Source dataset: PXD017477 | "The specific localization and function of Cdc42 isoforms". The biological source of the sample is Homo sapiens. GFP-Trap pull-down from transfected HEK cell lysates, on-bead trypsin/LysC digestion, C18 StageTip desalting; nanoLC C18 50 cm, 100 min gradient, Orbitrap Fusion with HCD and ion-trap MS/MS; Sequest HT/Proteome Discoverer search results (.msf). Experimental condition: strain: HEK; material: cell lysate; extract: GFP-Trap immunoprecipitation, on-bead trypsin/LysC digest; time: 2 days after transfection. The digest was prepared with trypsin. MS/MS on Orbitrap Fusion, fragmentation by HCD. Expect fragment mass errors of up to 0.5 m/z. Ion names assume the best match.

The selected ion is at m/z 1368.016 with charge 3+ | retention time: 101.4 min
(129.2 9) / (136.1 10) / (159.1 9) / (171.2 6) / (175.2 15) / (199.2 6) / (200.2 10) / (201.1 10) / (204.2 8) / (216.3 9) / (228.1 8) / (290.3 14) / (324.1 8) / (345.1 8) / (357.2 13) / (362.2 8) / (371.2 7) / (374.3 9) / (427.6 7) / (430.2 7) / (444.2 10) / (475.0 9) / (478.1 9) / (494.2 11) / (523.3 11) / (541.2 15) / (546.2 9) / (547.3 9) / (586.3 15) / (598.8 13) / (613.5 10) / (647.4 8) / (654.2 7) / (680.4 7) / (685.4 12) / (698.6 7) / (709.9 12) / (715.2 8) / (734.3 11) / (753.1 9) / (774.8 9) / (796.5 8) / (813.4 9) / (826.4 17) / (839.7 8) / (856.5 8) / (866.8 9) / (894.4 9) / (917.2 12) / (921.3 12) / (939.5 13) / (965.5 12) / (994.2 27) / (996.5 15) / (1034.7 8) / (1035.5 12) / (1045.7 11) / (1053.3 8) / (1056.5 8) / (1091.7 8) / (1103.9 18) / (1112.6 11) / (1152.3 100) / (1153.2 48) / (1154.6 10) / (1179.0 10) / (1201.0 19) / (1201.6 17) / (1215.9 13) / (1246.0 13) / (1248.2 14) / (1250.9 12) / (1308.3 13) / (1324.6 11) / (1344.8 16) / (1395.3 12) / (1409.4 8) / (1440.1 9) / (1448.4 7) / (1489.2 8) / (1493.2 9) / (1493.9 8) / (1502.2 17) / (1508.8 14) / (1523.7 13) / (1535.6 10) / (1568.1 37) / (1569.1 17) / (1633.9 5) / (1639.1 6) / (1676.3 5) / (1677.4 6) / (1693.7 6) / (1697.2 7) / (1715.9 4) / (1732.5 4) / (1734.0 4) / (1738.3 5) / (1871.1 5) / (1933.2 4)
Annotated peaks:
  159.1 imm. W
  175.2 y1
  523.3 b5-18
  541.2 b5
  654.2 b6
  685.4 y6
  826.4 b8
  939.5 b9
  996.5 y9
  1045.7 b21^2
  1103.9 y20^2
  1152.3 y21^2 or b23^2
  1154.6 y11
  1250.9 y23^2
  1344.8 y25^2 or b26-18^2
  1639.1 y31^2
  1715.9 y33-18^2
Possible peptides:
1. EALNIIGDISTSTVSTPVPPPVDDTWLQ[Deamidated]SASSHSPTPQR: 0.50